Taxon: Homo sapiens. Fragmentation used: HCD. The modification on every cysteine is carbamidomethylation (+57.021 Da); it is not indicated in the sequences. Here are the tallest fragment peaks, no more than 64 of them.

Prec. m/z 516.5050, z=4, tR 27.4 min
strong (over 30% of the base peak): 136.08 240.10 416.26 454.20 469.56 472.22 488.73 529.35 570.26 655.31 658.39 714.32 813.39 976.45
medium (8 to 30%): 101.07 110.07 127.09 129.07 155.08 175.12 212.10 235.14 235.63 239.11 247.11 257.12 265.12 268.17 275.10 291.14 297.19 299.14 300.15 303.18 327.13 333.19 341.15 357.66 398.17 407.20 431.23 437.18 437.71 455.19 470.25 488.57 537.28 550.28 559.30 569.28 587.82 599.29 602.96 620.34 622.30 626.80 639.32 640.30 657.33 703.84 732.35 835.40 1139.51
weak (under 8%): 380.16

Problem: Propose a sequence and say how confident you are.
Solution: [Acetyl]-WDKKGPGLYYVDEHGTR
Estimated confidence: firm, 99%
Competing matches: -

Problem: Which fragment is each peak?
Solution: imm H 110.07, int. GP-CO 127.09, imm Y 136.08, int. GP 155.08, y1 175.12, int. GPG 212.10, y4²⁺ 235.63, int. PGL 268.17, y5-H2O²⁺ 291.14, int. YY-CO 299.14, y5²⁺ 300.15, int. YY 327.13, y3 333.19, y6²⁺ 357.66, y7²⁺ 407.20, int. PGLY 431.23, b3-H2O 454.20, b3-NH3 455.19, y12³⁺ 469.56, y4 470.25, b3 472.22, y13³⁺ 488.57, y8²⁺ 488.73, y9²⁺ 570.26, y5 599.29, y10²⁺ 626.80, b5-H2O 639.32, b5-NH3 640.30, y11²⁺ 655.31, b5 657.33, y12²⁺ 703.84, y6 714.32, y13²⁺ 732.35, y7 813.39, y8 976.45, y9 1139.51

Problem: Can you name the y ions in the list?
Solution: y1, y3, y4, y5, y6, y7, y8, y9, y10, y11, y12 and y13.

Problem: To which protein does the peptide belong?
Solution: Proteasome subunit beta type-8 (PSMB8, P28062), residues 176 to 192.

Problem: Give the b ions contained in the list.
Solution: b3 and b5.

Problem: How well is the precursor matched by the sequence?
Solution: Theoretical m/z = 516.5050, thus error = 0.0 ppm.